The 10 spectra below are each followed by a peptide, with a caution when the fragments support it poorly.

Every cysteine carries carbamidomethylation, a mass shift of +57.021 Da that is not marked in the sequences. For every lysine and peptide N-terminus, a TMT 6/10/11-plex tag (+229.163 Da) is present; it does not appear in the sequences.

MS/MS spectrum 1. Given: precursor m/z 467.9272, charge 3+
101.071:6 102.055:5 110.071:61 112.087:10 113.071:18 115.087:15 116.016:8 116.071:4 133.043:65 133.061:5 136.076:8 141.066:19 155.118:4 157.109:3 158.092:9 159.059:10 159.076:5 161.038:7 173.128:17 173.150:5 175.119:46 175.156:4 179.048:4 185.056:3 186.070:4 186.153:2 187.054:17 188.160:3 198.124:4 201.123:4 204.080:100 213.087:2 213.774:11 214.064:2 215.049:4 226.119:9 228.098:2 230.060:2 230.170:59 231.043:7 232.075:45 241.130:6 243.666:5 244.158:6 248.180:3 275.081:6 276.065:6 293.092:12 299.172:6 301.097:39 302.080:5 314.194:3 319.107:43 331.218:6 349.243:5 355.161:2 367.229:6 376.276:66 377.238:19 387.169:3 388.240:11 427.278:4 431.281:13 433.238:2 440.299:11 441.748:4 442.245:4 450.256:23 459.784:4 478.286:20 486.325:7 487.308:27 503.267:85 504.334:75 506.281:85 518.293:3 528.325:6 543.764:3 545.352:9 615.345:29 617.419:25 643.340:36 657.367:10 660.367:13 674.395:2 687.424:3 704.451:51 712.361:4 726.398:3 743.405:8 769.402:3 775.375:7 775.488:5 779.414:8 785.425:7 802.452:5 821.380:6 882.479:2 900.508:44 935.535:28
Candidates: {"TGDPQETLRR": 0.90}
Intensity explained: 20%
Fragment annotation:
  101.071 Imm-Q
  102.055 Imm-E
  112.087 Imm-R-NH3
  157.109 y1-H2O
  158.092 y1-NH3
  175.119 y1
  230.170 cleaved tag
  314.194 y2-NH3
  331.218 b1
  388.240 b2
  427.278 y3-NH3
  441.748 y7-NH3^2
  450.256 y7^2
  503.267 b3
  528.325 y4-NH3
  545.352 y4
  657.367 y5-NH3
  674.395 y5
  785.425 y6-NH3
  802.452 y6
  882.479 y7-NH3

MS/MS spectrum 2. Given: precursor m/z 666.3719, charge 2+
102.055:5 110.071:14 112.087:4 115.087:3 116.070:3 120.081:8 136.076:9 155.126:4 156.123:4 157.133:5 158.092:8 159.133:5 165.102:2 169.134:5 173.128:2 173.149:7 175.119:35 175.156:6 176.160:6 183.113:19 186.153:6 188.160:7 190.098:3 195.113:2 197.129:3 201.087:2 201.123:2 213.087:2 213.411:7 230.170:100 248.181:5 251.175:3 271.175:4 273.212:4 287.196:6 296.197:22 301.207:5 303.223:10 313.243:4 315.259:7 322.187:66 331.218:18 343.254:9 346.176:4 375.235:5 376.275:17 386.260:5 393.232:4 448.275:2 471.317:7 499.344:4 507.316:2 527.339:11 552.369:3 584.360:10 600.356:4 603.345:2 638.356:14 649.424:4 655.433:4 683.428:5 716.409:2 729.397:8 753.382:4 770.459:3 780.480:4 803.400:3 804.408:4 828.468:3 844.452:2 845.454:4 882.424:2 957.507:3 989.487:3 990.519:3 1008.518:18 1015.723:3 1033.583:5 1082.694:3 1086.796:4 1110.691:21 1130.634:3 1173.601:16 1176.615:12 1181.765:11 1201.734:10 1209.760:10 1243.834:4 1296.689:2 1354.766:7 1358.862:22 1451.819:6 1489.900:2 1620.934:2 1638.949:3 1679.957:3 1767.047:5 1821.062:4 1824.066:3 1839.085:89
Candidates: {"LQEEVESLR": 0.90}
Intensity explained: 24%
Fragment annotation:
  102.055 Imm-E
  112.087 Imm-R-NH3
  158.092 y1-NH3
  175.119 y1
  230.170 cleaved tag
  271.175 y2-NH3
  315.259 a1
  343.254 b1
  375.235 y3
  471.317 b2
  600.356 b3
  603.345 y5
  729.397 b4
  828.468 b5
  957.507 b6
  989.487 y8

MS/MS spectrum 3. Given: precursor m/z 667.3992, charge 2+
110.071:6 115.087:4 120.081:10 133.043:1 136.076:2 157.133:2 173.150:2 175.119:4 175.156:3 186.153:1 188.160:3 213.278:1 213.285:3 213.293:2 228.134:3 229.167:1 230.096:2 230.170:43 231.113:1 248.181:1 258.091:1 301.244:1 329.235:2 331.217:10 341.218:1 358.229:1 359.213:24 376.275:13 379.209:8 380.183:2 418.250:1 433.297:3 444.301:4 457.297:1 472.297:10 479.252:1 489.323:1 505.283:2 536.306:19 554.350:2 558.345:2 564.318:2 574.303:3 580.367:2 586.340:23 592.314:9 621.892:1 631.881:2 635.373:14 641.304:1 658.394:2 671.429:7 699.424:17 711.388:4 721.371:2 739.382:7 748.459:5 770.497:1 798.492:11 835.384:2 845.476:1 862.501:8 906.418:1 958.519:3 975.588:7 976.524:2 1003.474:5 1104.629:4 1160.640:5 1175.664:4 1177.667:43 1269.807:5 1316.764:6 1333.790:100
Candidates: {"ELNIVCK": 0.50, "ELNLVCK": 0.50}
Fragment annotation (best match):
  133.043 Imm-C(cam)
  230.170 cleaved tag
  331.217 a1
  341.218 internal LNI
  359.213 b1
  376.275 y1
  444.301 a2
  472.297 b2
  536.306 y2
  558.345 a3
  586.340 b3
  635.373 y3
  658.394 precursor-H2O^2
  671.429 a4
  699.424 b4
  748.459 y4
  770.497 a5
  798.492 b5
  845.476 y5-NH3
  862.501 y5
  958.519 b6
  975.588 y6
  1333.790 precursor

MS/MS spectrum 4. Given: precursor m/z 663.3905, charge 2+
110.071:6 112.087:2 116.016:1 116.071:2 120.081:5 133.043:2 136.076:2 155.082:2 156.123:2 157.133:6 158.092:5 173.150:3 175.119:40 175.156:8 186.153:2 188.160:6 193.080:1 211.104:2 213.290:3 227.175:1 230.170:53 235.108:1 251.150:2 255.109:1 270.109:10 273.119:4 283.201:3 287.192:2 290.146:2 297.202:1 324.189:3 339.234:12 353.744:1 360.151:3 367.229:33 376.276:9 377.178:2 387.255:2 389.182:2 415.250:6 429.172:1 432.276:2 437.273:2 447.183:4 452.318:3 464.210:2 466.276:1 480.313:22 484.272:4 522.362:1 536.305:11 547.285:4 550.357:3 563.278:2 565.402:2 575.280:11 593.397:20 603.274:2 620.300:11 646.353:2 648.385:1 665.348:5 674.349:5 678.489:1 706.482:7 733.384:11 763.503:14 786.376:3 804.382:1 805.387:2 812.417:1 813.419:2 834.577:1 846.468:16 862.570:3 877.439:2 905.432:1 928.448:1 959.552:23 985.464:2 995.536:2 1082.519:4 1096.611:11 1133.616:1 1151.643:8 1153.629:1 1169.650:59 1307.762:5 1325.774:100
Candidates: {"HLLIGVSSDR": 0.99}
Intensity explained: 62%
Fragment annotation:
  110.071 Imm-H
  112.087 Imm-R-NH3
  158.092 y1-NH3
  175.119 y1
  230.170 cleaved tag
  273.119 y2-NH3
  290.146 y2
  339.234 a1
  360.151 y3-NH3
  367.229 b1
  377.178 y3
  447.183 y4-NH3
  452.318 a2
  464.210 y4
  480.313 b2
  563.278 y5
  565.402 a3
  593.397 b3
  603.274 y6-NH3
  620.300 y6
  678.489 a4
  706.482 b4
  733.384 y7
  763.503 b5
  834.577 a6
  846.468 y8
  862.570 b6
  959.552 y9
  1325.774 precursor

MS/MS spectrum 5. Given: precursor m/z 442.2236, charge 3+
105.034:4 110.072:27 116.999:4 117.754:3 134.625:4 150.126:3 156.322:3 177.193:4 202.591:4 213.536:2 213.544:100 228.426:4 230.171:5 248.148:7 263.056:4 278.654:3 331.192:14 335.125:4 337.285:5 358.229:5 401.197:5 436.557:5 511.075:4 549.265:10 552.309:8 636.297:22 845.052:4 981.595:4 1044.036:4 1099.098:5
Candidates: {"AGHGHSAESSR": 0.99}
Intensity explained: 30%
Fragment annotation:
  110.072 Imm-H
  230.171 cleaved tag
  248.148 b3^2
  358.229 b2
  549.265 y5
  552.309 b4
  636.297 y6

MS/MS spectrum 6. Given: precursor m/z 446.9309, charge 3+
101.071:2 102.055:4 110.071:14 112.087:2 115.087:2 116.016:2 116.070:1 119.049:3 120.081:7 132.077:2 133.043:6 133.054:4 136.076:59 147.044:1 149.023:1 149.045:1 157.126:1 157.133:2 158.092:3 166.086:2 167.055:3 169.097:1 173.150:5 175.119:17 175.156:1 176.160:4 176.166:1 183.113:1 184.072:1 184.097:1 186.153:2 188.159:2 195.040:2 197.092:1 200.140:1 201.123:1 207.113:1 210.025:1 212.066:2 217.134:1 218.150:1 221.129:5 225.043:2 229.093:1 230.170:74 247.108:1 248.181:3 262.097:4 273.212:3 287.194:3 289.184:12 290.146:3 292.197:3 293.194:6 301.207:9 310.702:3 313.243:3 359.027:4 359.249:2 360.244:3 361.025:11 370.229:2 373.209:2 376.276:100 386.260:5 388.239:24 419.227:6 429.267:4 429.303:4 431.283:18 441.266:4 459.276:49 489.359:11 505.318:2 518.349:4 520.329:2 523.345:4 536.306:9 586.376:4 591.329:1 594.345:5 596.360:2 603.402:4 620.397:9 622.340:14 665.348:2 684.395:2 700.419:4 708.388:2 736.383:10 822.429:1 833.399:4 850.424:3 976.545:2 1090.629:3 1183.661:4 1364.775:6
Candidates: {"ASAYNNLK": 0.99}
Intensity explained: 63%
Fragment annotation:
  136.076 Imm-Y
  229.093 internal NN
  230.170 cleaved tag
  273.212 a1
  301.207 b1
  359.249 y1-NH3
  360.244 a2
  370.229 b2-H2O
  376.276 y1
  388.239 b2
  431.283 a3
  441.266 b3-H2O
  459.276 b3
  489.359 y2
  586.376 y3-NH3
  594.345 a4
  603.402 y3
  622.340 b4
  700.419 y4-NH3
  708.388 a5
  736.383 b5
  822.429 a6
  833.399 b6-NH3
  850.424 b6

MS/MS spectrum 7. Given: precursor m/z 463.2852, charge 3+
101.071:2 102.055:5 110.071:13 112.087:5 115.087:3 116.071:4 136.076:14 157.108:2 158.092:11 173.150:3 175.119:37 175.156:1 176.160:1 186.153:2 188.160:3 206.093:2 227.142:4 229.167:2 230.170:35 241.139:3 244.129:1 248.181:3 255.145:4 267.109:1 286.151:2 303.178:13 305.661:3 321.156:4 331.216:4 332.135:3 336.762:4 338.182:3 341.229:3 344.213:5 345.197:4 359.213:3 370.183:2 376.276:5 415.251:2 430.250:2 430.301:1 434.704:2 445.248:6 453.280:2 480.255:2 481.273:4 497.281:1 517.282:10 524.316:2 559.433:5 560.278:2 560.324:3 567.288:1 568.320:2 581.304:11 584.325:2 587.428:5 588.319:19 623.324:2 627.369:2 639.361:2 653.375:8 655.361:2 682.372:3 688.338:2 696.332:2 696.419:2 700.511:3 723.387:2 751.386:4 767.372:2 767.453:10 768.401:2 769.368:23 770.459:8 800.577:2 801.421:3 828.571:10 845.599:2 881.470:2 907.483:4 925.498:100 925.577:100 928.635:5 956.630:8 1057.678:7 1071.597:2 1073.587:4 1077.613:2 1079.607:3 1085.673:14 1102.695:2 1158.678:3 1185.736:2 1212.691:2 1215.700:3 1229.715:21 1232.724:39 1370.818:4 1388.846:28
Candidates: {"KIQQEQR": 0.65, "KLQQEQR": 0.35}
Fragment annotation (best match):
  101.071 Imm-Q
  102.055 Imm-E
  112.087 Imm-R-NH3
  157.108 y1-H2O
  158.092 y1-NH3
  175.119 y1
  230.170 cleaved tag
  286.151 y2-NH3
  303.178 y2
  559.433 a1
  560.278 y4
  587.428 b1
  688.338 y5
  700.511 b2
  800.577 a3
  801.421 y6
  828.571 b3
  928.635 a4
  956.630 b4
  1057.678 a5
  1085.673 b5

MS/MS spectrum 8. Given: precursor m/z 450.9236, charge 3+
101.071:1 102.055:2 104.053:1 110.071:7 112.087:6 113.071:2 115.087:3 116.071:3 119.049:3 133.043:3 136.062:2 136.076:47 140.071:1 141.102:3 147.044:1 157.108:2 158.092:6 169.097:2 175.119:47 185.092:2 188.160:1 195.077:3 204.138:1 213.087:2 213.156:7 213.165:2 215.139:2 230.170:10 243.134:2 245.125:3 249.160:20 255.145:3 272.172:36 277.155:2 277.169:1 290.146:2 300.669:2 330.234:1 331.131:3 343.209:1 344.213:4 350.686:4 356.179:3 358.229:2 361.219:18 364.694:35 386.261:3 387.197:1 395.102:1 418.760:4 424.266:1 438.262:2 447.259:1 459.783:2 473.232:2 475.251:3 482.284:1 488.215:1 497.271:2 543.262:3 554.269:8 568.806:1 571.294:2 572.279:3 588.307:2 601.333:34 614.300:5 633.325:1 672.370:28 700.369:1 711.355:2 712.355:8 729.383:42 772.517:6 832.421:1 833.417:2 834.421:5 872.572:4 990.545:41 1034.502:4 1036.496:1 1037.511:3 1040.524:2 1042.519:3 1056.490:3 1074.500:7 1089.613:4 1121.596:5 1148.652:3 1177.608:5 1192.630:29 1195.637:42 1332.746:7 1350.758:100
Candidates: {"QCKDVSR": 0.90}
Intensity explained: 33%
Fragment annotation:
  101.071 Imm-Q
  112.087 Imm-R-NH3
  133.043 Imm-C(cam)
  157.108 y1-H2O
  158.092 y1-NH3
  175.119 y1
  230.170 cleaved tag
  245.125 y2-NH3
  330.234 a1
  343.209 y3-H2O
  358.229 b1
  361.219 y3
  438.262 b3^2
  497.271 y6^2
  990.545 b4
  1089.613 b5
  1350.758 precursor

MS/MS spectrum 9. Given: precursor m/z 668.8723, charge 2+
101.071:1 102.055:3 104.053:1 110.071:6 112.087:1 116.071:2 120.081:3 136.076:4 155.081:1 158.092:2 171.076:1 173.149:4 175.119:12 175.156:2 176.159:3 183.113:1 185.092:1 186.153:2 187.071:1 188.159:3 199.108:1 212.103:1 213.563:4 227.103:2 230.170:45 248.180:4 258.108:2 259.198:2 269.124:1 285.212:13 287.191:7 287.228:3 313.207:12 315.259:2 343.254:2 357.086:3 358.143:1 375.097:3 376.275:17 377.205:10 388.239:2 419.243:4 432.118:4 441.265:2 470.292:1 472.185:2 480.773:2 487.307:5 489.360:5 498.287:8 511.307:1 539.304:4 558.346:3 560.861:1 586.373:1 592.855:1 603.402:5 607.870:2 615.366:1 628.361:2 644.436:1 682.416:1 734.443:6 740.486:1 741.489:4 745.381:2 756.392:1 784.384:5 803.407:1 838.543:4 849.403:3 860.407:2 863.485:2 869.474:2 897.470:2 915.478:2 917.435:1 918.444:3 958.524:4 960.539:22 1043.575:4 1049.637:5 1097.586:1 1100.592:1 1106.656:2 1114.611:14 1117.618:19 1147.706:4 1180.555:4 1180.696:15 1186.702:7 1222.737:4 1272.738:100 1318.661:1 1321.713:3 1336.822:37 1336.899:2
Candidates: {"M(ox)PEMNIK": 0.90}
Intensity explained: 24%
Fragment annotation:
  102.055 Imm-E
  104.053 Imm-M
  230.170 cleaved tag
  376.275 y1
  377.205 b1
  480.773 y6^2
  489.360 y2
  539.304 b3-CH4SO
  586.373 y3-NH3
  603.402 y3
  734.443 y4
  784.384 b5-CH4SO
  863.485 y5
  897.470 b6-CH4SO
  960.539 y6

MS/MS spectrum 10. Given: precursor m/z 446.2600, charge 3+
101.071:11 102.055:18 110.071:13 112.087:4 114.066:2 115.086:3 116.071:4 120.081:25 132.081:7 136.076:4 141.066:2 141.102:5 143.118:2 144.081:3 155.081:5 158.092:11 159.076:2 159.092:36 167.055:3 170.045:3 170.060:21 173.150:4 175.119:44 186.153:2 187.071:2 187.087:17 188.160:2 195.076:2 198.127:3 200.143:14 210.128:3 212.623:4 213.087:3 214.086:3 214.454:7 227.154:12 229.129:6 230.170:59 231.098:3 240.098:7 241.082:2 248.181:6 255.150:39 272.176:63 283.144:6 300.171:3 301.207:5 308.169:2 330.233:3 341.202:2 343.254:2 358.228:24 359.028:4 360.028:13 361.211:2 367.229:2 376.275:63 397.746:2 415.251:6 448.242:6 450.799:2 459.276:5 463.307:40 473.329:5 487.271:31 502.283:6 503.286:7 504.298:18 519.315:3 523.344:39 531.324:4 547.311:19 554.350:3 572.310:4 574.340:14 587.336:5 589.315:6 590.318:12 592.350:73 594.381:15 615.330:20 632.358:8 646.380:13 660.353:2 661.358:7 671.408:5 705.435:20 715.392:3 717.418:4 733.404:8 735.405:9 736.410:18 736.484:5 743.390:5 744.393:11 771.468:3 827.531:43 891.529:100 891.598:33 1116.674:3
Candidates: {"QEQQAFK": 0.99}
Intensity explained: 26%
Fragment annotation:
  101.071 Imm-Q
  102.055 Imm-E
  120.081 Imm-F
  230.170 cleaved tag
  330.233 a1
  358.228 b1
  376.275 y1
  459.276 a2
  487.271 b2
  523.344 y2
  587.336 a3
  594.381 y3
  615.330 b3
  715.392 a4
  743.390 b4

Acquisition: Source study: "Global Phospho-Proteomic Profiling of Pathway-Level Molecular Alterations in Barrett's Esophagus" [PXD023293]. Organism of origin: Homo sapiens. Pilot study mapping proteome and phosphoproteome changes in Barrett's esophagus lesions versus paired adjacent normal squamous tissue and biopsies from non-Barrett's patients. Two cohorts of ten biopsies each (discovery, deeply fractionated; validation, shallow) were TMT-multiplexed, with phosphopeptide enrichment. Peptides were generated by digestion with trypsin. Analysis was carried out on Q Exactive HF-X. Peaks come from MaxQuant's processed lists, in which most multiply charged fragments are given as 1+.